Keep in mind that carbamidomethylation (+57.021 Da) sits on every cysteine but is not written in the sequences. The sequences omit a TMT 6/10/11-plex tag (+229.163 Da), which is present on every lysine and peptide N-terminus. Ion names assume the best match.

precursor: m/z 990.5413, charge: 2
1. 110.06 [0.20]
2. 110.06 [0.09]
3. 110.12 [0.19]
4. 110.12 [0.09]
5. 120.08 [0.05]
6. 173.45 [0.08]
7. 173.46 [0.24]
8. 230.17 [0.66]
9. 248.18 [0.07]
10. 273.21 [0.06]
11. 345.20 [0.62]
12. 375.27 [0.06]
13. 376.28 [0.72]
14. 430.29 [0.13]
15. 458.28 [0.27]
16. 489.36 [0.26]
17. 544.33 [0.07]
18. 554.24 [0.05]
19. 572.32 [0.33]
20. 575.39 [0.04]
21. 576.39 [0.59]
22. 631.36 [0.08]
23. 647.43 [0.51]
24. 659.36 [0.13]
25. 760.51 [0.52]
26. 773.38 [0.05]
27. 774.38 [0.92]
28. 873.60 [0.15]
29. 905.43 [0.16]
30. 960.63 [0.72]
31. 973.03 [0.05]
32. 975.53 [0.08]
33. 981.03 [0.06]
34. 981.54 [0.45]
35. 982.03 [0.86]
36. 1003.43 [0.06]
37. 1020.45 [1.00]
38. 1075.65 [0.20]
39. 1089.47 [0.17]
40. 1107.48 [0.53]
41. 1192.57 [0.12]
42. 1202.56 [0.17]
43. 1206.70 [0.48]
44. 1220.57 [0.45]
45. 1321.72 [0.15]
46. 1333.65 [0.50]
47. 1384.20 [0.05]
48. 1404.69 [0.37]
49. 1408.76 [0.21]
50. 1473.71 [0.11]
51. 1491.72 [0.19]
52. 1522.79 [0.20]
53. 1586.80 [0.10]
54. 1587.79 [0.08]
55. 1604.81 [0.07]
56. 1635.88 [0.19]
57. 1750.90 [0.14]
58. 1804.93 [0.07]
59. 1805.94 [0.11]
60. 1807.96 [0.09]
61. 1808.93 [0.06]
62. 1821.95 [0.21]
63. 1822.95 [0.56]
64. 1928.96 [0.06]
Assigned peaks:
m/z 1020.45: b7
m/z 774.38: b5
m/z 982.03: prec-17^2
m/z 376.28: y1
m/z 960.63: y7
m/z 230.17: whole tag
m/z 345.20: b1
m/z 576.39: y3
m/z 1107.48: b8
m/z 760.51: y5
m/z 647.43: y4
m/z 1333.65: b10
m/z 1206.70: y9
m/z 981.54: prec-18^2
m/z 1220.57: b9
m/z 1404.69: b11
m/z 572.32: b3
m/z 458.28: b2
m/z 489.36: y2
m/z 1408.76: y11
m/z 1075.65: y8
m/z 1522.79: y12
m/z 1491.72: b12
m/z 1635.88: y13
m/z 1202.56: b9-18
m/z 1089.47: b8-18
m/z 905.43: b6
m/z 1321.72: y10
m/z 873.60: y6
m/z 430.29: a2
m/z 659.36: b4
m/z 1192.57: a9
m/z 1473.71: b12-18
m/z 1586.80: b13-18
m/z 631.36: a4
m/z 1587.79: b13-17
m/z 1604.81: b13
m/z 544.33: a3
m/z 1003.43: b7-17
Candidates: {"DLNSDMDSILASLK": 0.99}
Mods: only the fixed ones
Error: +1.5 ppm
Explained intensity: 83%
Cleavages seen: 13 of 13
Protein match: Trifunctional enzyme subunit alpha, mitochondrial (HADHA, P40939)
Protein positions: 647-660
Order not fixed by the main ion series: none

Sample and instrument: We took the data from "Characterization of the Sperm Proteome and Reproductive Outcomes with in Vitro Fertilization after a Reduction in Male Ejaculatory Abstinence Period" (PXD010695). Organism: Homo sapiens. Sample details: material: sperm from semen; clinical group: normal. Digest: trypsin. Fragmentation: HCD; instrument: Orbitrap Fusion.